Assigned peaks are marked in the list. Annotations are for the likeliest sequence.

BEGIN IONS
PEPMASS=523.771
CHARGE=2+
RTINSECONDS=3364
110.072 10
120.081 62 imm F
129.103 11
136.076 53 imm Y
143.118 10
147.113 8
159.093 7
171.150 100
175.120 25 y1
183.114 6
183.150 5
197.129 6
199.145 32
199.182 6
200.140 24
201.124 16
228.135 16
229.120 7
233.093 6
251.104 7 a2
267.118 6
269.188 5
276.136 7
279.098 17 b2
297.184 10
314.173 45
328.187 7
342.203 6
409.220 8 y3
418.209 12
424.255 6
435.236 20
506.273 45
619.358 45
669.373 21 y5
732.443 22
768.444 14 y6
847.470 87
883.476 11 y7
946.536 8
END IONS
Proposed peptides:
1. YDVFLSFR (confidence 50%)
2. YDVFISFR (confidence 50%)
The I/L forms fit the peaks equally well.
Precursor neutral mass: 1045.527 Da
Probably mixed in: VVDLLAPYR, charge 2, m/z 523.31; its peaks: b2 (199.145), b3 (314.173), y3 (435.236), y4 (506.273), y5 (619.358), y6 (732.443), y7 (847.470), y8 (946.536)

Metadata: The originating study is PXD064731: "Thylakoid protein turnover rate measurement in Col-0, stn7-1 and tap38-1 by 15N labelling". Organism(s): Arabidopsis thaliana. Sample details: strain: Col-0; genotype: wild type; treatment: 15N metabolic labelling. Protease for the digest: trypsin. Fragmentation: HCD; instrument: Orbitrap Exploris 240.